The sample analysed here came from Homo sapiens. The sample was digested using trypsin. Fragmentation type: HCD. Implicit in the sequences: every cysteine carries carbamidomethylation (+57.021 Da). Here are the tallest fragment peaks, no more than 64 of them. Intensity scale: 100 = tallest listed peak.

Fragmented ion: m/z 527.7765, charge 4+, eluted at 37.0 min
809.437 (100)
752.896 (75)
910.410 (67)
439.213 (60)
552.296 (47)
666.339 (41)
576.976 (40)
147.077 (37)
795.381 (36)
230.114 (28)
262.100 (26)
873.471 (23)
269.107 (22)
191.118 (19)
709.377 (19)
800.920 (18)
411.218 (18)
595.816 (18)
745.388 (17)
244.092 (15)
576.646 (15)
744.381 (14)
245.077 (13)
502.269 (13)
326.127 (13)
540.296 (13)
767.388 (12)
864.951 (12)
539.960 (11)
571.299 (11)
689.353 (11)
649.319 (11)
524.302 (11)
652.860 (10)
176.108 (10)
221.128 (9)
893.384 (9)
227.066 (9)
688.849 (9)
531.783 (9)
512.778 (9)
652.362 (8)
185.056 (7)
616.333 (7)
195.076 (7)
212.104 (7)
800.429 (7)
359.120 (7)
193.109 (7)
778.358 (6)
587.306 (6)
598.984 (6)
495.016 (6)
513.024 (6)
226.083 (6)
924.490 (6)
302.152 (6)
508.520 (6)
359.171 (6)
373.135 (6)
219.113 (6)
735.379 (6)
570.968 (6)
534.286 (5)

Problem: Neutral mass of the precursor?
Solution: The neutral mass is 2107.077 Da, from (m/z − 1.00728) × 4.

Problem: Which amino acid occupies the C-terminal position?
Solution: Lysine, symbol K.

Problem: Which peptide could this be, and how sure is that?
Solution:
- [+43.0058]-AFTQLSNLQSHRRQHNK (0.99)

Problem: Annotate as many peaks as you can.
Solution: 502.27 [y12+++]; 531.78 [y8++]; 539.96 [y13+++]; 540.30 [y13+++ 13C]; 570.97 [b14+++]; 587.31 [y9-NH3++]; 595.82 [y9++]; 616.33 [y15+++]; 652.36 [y10++]; 652.86 [y10++ 13C]; 709.38 [y11++]; 744.38 [y12-NH3++]; 752.90 [y12++]; 800.43 [y13-H2O++]; 800.92 [y13-NH3++]; 809.44 [y13++]; 864.95 [y14-NH3++]; 873.47 [y14++]; 924.49 [b15++]

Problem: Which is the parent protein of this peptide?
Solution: Zinc finger protein 384 (ZNF384, Q8TF68), residues 383 to 399.